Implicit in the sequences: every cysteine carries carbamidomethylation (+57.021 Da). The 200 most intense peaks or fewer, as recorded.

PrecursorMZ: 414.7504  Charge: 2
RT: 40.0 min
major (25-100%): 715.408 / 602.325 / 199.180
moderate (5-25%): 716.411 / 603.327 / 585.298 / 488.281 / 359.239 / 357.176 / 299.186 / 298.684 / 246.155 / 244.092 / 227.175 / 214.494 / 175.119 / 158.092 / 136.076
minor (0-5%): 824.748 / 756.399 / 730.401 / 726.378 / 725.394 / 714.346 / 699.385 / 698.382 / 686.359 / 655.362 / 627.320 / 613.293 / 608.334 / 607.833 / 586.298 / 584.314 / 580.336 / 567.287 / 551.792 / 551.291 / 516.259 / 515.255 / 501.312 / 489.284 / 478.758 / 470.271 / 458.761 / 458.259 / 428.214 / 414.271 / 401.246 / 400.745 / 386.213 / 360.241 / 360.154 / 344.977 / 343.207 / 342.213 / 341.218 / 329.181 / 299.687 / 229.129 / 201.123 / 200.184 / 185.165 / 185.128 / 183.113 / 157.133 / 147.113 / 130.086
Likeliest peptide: LLNEIAR (99%)
Calculated mass: 827.4865 Da | Precursor mass error: -0.3 ppm | Matched intensity: 75% | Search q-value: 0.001 | Observed mass: 827.486 Da
Annotation: y5 602.325 | a2 199.180 | y6 715.408 | y1 175.119 | y5 13C 603.327 | y3 359.239 | y4 488.281 | y5-NH3 585.298 | b2 227.175 | internal NE 244.092 | y2 246.155 | y6 13C 716.411 | y1-NH3 158.092 | internal LNE 357.176 | y6-NH3 698.382 | y2-NH3 229.129 | internal IA-CO 157.133 | a2 13C 200.184 | y5-NH3 13C 586.298 | internal IA 185.128 | y4-H2O 470.271 | y3-NH3 342.213 | y5-H2O 584.314 | y6-NH3 13C 699.385 | y4 13C 489.284 | y3 13C 360.241 | internal NEIA 428.214 | b3 341.218

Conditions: The peptides come from proteins digested with trypsin. Recorded on Q Exactive.